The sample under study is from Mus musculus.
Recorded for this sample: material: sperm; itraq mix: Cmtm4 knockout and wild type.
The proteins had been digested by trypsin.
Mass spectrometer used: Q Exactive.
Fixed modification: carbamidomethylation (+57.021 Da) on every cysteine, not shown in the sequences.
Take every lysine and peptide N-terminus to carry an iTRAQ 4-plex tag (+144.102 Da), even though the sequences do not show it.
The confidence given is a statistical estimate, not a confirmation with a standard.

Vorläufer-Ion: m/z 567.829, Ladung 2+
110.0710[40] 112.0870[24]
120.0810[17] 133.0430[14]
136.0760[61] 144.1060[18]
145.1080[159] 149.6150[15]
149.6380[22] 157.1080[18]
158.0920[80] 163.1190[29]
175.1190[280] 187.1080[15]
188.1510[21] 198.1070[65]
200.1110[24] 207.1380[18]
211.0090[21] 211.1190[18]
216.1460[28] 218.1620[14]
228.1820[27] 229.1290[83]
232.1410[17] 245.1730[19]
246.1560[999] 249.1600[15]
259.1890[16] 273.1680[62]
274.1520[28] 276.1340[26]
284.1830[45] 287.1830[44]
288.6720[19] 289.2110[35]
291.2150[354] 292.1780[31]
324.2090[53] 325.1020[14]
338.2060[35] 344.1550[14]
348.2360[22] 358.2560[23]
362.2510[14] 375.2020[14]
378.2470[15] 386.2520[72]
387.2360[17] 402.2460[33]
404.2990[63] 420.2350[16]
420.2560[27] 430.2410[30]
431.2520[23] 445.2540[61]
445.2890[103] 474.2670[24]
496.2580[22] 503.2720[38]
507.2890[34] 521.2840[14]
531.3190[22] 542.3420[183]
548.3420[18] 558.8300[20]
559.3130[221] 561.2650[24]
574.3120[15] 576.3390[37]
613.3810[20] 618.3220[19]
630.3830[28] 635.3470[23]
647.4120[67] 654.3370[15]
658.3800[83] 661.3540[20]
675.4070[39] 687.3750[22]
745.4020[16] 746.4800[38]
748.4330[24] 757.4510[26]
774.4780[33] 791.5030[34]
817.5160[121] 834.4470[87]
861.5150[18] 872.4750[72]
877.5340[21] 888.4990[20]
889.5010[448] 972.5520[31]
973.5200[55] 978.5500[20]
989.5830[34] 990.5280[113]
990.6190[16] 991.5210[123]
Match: RFQVVDAR - firm, 99%
Molecular formula: C47[13C]3H83N16[15N]O13; Bond coverage: 7 of 7; Protein match: 3-mercaptopyruvate sulfurtransferase (Mpst, Q99J99); Protein positions: 177-184; Taxon: Mus musculus; Stretches of unproven order: none
Interpreted peaks:
112.0870	Imm-R-NH3
120.0810	Imm-F
145.1080	cleaved tag
157.1080	y1-H2O
158.0920	y1-NH3
175.1190	y1
229.1290	y2-NH3
246.1560	y2
276.1340	internal FQ
338.2060	b4++
344.1550	y3-NH3
375.2020	internal FQV
431.2520	b2-NH3
445.2540	b6++
548.3420	a3
576.3390	b3
647.4120	a4
658.3800	b4-NH3
675.4070	b4
687.3750	y6
746.4800	a5
757.4510	b5-NH3
774.4780	b5
834.4470	y7
872.4750	b6-NH3
889.5010	b6